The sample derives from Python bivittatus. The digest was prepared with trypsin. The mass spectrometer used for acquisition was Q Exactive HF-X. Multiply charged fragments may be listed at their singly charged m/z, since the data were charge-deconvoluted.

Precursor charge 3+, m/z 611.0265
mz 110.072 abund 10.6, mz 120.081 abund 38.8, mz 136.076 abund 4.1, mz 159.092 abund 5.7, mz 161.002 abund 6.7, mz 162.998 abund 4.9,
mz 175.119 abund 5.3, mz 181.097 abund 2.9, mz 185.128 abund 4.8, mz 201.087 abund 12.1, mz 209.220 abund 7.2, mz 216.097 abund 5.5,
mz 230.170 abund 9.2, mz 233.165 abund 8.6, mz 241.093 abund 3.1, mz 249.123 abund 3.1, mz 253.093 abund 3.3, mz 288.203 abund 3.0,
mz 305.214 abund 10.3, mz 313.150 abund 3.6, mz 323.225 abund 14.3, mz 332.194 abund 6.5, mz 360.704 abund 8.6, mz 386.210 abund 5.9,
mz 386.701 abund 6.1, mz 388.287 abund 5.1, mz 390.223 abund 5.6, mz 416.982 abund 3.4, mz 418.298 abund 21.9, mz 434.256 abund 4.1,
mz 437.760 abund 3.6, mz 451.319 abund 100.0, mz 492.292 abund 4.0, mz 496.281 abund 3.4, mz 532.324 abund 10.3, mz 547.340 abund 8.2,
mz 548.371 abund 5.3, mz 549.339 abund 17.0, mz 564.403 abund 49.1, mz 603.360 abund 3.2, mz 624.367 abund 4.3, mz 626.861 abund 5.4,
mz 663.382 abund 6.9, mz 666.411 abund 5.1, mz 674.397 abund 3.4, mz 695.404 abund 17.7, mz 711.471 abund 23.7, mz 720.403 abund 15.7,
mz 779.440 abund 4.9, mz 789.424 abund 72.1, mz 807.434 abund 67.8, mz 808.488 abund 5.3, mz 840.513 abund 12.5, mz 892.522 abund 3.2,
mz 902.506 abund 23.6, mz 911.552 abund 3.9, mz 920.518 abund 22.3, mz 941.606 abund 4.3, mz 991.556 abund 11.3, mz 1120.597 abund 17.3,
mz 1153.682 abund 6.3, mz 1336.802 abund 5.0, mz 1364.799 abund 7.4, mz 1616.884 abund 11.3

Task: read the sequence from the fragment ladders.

In neutral form, the 3+ precursor at m/z 611.0265 has a mass of 1830.058 Da.

For the y series, read from the C-terminus and start from water plus a proton (19.018):
y1 451.319: +432.301 = K(+304.21)
y2 564.403: +113.084 = L/I
y3 711.471: +147.068 = F
y4 840.513: +129.042 = E
y5 911.552: +71.039 = A
Last y -> MH+ (whole peptide): 919.51 = a gap, left open

b series, read from the N-terminus, starting from a proton (1.007):
b1 418.298: +417.291 = L/I with the terminal +304.21
b2 549.339: +131.041 = M
b3 663.382: +114.043 = N
b4 720.403: +57.021 = G
b5 807.434: +87.031 = S
b6 920.518: +113.084 = L/I
b7 991.556: +71.038 = A
b8 1120.597: +129.041 = E
Mass difference, last b ion to MH+ minus H2O: 692.46 = a gap, left open

Peptide matched to the spectrum: (+304.21)-LMNGSLAEFIK(+304.21), computed mass 1830.057 Da. Caveat: nothing in these steps tells L from I.

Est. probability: 0.99
Peak annotations: 120.081 [imm F] | 185.128 [internal LA] | 201.087 [internal AE] | 305.214 [tag ion] | 418.298 [b1] | 451.319 [y1] | 549.339 [b2] | 564.403 [y2] | 663.382 [b3] | 711.471 [y3] | 720.403 [b4] | 779.440 [a5] | 789.424 [b5-H2O] | 807.434 [b5] | 840.513 [y4] | 892.522 [a6] | 902.506 [b6-H2O] | 911.552 [y5] | 920.518 [b6] | 991.556 [b7] | 1120.597 [b8]